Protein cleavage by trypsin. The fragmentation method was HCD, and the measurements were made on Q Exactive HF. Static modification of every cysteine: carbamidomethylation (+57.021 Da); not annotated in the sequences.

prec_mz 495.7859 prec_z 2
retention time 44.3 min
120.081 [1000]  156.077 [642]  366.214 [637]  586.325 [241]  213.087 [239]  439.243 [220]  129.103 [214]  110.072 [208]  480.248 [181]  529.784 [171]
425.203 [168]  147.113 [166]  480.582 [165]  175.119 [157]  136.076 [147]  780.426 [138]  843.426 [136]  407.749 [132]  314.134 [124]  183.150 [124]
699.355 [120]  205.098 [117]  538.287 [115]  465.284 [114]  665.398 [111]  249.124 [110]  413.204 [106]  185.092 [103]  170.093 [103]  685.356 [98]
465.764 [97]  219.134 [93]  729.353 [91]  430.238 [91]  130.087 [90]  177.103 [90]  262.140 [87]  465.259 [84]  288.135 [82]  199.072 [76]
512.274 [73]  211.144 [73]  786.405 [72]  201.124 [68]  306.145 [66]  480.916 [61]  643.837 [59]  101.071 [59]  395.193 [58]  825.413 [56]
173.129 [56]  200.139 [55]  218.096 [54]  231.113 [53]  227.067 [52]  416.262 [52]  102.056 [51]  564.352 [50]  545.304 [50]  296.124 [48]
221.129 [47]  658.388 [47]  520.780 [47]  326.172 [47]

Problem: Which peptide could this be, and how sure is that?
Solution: LPDTVVPLH
How sure: 99%
Next best: none found

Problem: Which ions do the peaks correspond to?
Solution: immonium H (110.072), y1+ (156.077), a2+ (183.150), b2+ (211.144), internal PDT-H2O (296.124), internal PDT (314.134), b3+ (326.172), y3+ (366.214), internal PDTV (413.204), y8-H2O++ (430.238), y8++ (439.243), y4+ (465.284), internal PDTVV (512.274), y5+ (564.352), y6+ (665.398), y7+ (780.426)

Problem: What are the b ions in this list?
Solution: b2 and b3.

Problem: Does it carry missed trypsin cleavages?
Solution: It has none.

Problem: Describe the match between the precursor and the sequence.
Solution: That is an error of +2.7 ppm, since the calculated m/z is 495.7846.